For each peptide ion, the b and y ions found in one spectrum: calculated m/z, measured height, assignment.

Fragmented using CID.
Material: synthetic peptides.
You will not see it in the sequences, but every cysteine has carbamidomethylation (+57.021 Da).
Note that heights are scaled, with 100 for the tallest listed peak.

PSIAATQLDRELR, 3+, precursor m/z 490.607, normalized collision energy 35
<pre>
175.119 ... 2 (y1)
185.092 ... 9 (b2)
287.177 ... 3 (y4^2)
288.203 ... 5 (y2)
298.176 ... 4 (b3)
369.213 ... 5 (b4)
401.233 ... 1 (y6^2)
417.246 ... 2 (y3)
440.250 ... 2 (b5)
465.262 ... 3 (y7^2)
515.786 ... 6 (y8^2)
551.304 ... 19 (y9^2)
573.347 ... 3 (y4)
586.823 ... 48 (y10^2)
591.809 ... 3 (b11^2)
643.365 ... 100 (y11^2)
648.351 ... 2 (b12^2)
669.357 ... 1 (b7)
686.881 ... 98 (y12^2)
688.374 ... 16 (y5)
</pre>

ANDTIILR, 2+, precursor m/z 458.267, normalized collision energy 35
<pre>
175.119 ... 20 (y1)
186.087 ... 19 (b2)
288.203 ... 34 (y2)
301.114 ... 19 (b3)
365.727 ... 4 (y6^2)
401.287 ... 100 (y3)
402.162 ... 37 (b4)
422.748 ... 10 (y7^2)
514.371 ... 54 (y4)
515.246 ... 42 (b5)
615.419 ... 38 (y5)
628.330 ... 10 (b6)
730.446 ... 58 (y6)
741.414 ... 12 (b7)
</pre>

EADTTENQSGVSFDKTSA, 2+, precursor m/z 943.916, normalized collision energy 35
<pre>
406.230 ... 5 (y4)
499.743 ... 4 (y10^2)
518.209 ... 4 (b5)
521.257 ... 13 (y5)
620.794 ... 4 (y12^2)
647.252 ... 5 (b6)
668.325 ... 18 (y6)
735.839 ... 11 (y14^2)
755.357 ... 100 (y7)
761.295 ... 4 (b7)
786.363 ... 25 (y15^2)
805.352 ... 4 (b15^2)
843.876 ... 27 (y16^2)
854.425 ... 22 (y8)
855.876 ... 51 (b16^2)
879.395 ... 7 (y17^2)
889.353 ... 15 (b8)
899.392 ... 58 (b17^2)
911.447 ... 51 (y9)
976.385 ... 7 (b9)
998.479 ... 29 (y10)
1033.407 ... 2 (b10)
1126.537 ... 9 (y11)
1132.475 ... 36 (b11)
1219.507 ... 11 (b12)
1240.580 ... 31 (y12)
1366.576 ... 7 (b13)
1369.623 ... 15 (y13)
1470.671 ... 9 (y14)
1481.603 ... 5 (b14)
1571.718 ... 4 (y15)
1609.698 ... 7 (b15)
</pre>

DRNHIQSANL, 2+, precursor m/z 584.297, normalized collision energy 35
<pre>
246.145 ... 14 (y2)
272.135 ... 2 (b2)
317.182 ... 2 (y3)
318.664 ... 1 (b5^2)
382.694 ... 21 (b6^2)
386.178 ... 6 (b3)
404.214 ... 10 (y4)
426.210 ... 15 (b7^2)
461.728 ... 29 (b8^2)
518.750 ... 100 (b9^2)
523.237 ... 21 (b4)
526.783 ... 12 (y9^2)
532.273 ... 24 (y5)
636.321 ... 65 (b5)
645.357 ... 7 (y6)
764.380 ... 61 (b6)
782.416 ... 4 (y7)
851.412 ... 6 (b7)
896.458 ... 3 (y8)
922.449 ... 31 (b8)
1036.492 ... 1 (b9)
</pre>

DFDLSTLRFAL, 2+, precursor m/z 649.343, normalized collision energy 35
<pre>
203.139 ... 2 (y2)
263.103 ... 3 (b2)
350.207 ... 5 (y3)
378.130 ... 9 (b3)
404.240 ... 1 (y7^2)
460.782 ... 1 (y8^2)
474.743 ... 5 (b8^2)
491.214 ... 7 (b4)
506.309 ... 11 (y4)
518.295 ... 13 (y9^2)
548.277 ... 17 (b9^2)
578.246 ... 8 (b5)
583.796 ... 100 (b10^2)
591.830 ... 8 (y10^2)
619.393 ... 11 (y5)
679.293 ... 2 (b6)
720.440 ... 8 (y6)
792.377 ... 5 (b7)
807.472 ... 17 (y7)
920.556 ... 4 (y8)
948.479 ... 21 (b8)
1035.583 ... 5 (y9)
1095.547 ... 10 (b9)
1166.584 ... 8 (b10)
</pre>

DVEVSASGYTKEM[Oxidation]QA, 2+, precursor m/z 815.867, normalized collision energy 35
<pre>
344.145 ... 12 (b3)
365.149 ... 9 (y3)
443.214 ... 12 (b4)
472.213 ... 1 (y8^2)
494.192 ... 7 (y4)
515.729 ... 1 (y9^2)
530.246 ... 6 (b5)
551.248 ... 1 (y10^2)
569.275 ... 3 (b11^2)
594.764 ... 2 (y11^2)
601.283 ... 12 (b6)
622.286 ... 30 (y5)
633.796 ... 2 (b12^2)
644.298 ... 8 (y12^2)
688.315 ... 21 (b7)
707.314 ... 32 (b13^2)
708.819 ... 18 (y13^2)
723.334 ... 38 (y6)
745.336 ... 10 (b8)
758.353 ... 19 (y14^2)
771.343 ... 100 (b14^2)
886.398 ... 20 (y7)
908.400 ... 24 (b9)
943.419 ... 40 (y8)
1009.447 ... 22 (b10)
1030.451 ... 39 (y9)
1101.488 ... 13 (y10)
1137.542 ... 14 (b11)
1188.520 ... 28 (y11)
1266.585 ... 20 (b12)
1287.589 ... 4 (y12)
1413.620 ... 32 (b13)
</pre>

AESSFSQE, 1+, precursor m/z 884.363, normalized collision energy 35
<pre>
276.119 ... 7 (y2)
288.119 ... 8 (b3)
363.151 ... 29 (y3)
375.151 ... 5 (b4)
510.219 ... 33 (y4)
522.219 ... 40 (b5)
597.251 ... 30 (y5)
609.251 ... 30 (b6)
684.284 ... 93 (y6)
737.310 ... 100 (b7)
813.326 ... 5 (y7)
</pre>